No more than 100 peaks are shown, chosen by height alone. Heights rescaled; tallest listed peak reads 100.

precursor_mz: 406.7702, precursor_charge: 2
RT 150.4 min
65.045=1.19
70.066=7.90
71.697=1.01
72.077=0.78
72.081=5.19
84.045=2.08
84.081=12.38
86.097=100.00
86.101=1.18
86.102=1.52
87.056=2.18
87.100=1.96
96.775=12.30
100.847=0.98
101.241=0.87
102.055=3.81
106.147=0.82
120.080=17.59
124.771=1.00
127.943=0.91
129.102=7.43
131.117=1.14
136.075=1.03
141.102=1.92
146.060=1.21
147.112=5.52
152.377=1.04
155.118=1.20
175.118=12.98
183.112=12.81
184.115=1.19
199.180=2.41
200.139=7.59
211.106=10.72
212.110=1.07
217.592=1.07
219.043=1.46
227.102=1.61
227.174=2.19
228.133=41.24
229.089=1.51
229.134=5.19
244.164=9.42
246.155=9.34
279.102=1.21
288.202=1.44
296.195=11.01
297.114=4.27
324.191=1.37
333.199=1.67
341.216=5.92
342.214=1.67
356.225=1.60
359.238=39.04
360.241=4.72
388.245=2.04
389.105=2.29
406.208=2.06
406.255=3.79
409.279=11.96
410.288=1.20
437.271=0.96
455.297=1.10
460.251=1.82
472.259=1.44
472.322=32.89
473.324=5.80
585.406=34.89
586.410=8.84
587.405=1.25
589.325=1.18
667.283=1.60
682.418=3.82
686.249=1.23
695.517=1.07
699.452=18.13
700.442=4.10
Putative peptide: LNLLLAR
Estimated confidence: 99%
Molecular formula: C37H69N11O9
Mass error: -2.6 ppm
Cleavages seen: 6 of 6
Residues whose order the peaks leave open: none
Matched peaks:
86.097,L/I immonium
87.056,N immonium
175.118,y1
199.180,int LL-CO
200.139,a2
211.106,b2-NH3
212.110,b2-NH3 M+1
227.174,int LL
228.133,b2
229.134,b2 M+1
246.155,y2
324.191,b3-NH3
341.216,b3
342.214,y3-NH3
359.238,y3
360.241,y3 M+1
437.271,b4-NH3
455.297,y4-NH3
472.322,y4
473.324,y4 M+1
585.406,y5
586.410,y5 M+1
682.418,y6-NH3
699.452,y6

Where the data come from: Sample details: organism: Synechococcus; treatment: cyanophage infection. The protease used was trypsin. Spectra were acquired by HCD fragmentation; the instrument was Q Exactive.